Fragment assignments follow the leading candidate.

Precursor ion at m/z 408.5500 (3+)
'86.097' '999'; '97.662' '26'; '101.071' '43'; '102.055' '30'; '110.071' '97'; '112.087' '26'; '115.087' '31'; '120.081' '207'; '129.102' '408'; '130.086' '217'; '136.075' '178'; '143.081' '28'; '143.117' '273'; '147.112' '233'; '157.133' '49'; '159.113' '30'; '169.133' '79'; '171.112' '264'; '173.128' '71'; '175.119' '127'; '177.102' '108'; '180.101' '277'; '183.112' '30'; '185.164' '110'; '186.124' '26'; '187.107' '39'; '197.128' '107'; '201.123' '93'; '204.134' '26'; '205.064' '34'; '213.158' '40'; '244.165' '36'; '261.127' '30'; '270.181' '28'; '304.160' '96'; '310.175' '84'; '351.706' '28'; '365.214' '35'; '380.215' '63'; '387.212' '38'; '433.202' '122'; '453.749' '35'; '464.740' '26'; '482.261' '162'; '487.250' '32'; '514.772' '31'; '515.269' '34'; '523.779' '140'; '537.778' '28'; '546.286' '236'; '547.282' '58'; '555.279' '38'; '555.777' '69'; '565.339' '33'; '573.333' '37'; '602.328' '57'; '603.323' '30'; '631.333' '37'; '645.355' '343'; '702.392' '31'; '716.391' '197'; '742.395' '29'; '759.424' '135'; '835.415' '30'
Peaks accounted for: 86.097 [immonium L/I]; 110.071 [immonium H]; 112.087 [immonium R-NH3]; 120.081 [immonium F]; 129.102 [y1-H2O]; 130.086 [y1-NH3]; 136.075 [immonium Y]; 147.112 [y1]; 197.128 [b2-CH4SO]; 261.127 [b2]; 310.175 [y2]; 351.706 [y5^2+]; 380.215 [y6^2+]; 453.749 [y7^2+]; 482.261 [y8^2+]; 523.779 [y9-CH4SO^2+]; 555.777 [y9^2+]; 565.339 [y4]; 742.395 [y6-NH3]; 759.424 [y6]
Possible identities:
1) LM[Oxidation]GFGHRVYK - very high, 99%
PTMs: oxidation on M2
Chemical formula: C56H86N16O13S
Precursor mass error: +0.1 ppm
Backbone bonds with an ion: 8 of 9
Order not fixed by the main ion series: R7-V8

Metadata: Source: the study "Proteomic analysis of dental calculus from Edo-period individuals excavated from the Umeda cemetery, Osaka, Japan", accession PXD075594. Sample details: organism: Homo sapiens; material: dental calculus (archaeological). enzyme=trypsin. Spectra were recorded on Q Exactive Plus using HCD fragmentation.